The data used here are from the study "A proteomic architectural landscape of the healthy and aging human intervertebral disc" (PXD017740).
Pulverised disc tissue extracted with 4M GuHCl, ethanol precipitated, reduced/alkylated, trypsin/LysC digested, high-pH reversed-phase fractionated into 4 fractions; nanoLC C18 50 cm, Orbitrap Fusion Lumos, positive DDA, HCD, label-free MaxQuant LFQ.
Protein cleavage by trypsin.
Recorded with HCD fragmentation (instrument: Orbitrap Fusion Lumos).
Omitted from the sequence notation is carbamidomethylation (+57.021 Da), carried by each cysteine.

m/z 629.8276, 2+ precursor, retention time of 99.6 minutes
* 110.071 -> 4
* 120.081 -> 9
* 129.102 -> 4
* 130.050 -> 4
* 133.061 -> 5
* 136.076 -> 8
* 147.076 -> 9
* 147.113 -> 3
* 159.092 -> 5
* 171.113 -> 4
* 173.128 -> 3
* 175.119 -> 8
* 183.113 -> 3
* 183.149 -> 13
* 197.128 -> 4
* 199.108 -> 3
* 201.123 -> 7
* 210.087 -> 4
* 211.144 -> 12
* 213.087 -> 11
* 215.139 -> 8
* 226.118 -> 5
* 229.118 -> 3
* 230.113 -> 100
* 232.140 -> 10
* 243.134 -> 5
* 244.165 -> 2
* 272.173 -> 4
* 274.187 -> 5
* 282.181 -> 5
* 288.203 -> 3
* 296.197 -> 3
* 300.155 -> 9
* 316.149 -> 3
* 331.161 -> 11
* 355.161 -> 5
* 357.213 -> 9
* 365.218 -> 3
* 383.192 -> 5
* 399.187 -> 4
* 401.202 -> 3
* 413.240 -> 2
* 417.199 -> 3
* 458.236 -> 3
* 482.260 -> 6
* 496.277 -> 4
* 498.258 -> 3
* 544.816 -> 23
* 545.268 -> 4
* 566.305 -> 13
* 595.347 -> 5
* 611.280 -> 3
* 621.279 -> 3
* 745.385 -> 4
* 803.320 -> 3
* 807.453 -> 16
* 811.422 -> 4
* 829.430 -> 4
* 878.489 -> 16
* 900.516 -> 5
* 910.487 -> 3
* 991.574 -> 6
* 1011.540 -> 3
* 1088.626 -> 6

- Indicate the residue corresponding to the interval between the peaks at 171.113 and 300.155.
  Here the gap is 129.042, a match for glutamate (E) with its residue mass of 129.043.

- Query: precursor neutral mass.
  1257.641 Da, which is the difference m/z − 1.00728 multiplied by 2.

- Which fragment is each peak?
  y2 (230.113), y2-NH3 (213.087), y3 (331.161), b3 (300.155), b6-H2O (595.347), y1 (133.061), b8 (829.430), b2 (171.113), b5-H2O (496.277), b8-H2O (811.422), internal TVTD (417.199), internal VTD (316.149), internal GELT (401.202), b9-H2O (910.487), b10-H2O (1011.540), b4 (413.240)

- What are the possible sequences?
  LGELTVTDVTPN (prob. 99%)

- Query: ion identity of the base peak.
  The peak at m/z 230.113 comes from y2, that is, the last 2 residues (PN), charge 1+.